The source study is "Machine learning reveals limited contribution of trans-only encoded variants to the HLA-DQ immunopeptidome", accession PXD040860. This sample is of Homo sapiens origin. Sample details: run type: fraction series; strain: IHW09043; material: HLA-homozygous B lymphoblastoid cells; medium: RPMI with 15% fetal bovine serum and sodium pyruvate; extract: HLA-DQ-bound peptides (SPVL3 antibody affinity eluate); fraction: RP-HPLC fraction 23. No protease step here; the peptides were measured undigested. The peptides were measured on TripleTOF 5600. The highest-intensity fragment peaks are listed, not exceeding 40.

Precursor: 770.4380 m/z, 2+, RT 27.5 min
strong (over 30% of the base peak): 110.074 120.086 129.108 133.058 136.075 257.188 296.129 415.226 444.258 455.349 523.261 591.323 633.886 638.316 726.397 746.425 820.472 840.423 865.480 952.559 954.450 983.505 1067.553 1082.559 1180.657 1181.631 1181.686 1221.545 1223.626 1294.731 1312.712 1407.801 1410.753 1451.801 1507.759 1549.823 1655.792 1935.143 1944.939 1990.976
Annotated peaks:
y1+ +N	133.06
y9+	952.56
y12+ +NFV	1312.71
b7+	746.43
b11+	1181.63
b11++	591.32
b12+ +I	1294.73
b13+ +L	1407.80
y11-H2O+	1180.66
b8-H2O+	865.48
H immonium	110.07
Proposed peptide: VKNFVASHIANILN, probability 0.90
PTMs: none | Elemental formula: C70H114N20O19 | Intensity explained: 31% | Bonds covered: 6 of 13 | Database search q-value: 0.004 | Source protein: Apolipoprotein B-100 (APOB, P04114) | Position in protein: 589-602 | Organism: Homo sapiens | Measured neutral mass: 1538.861 Da | Stretches of unproven order: V1-K2, N3-V5, A6-S7, H8-N11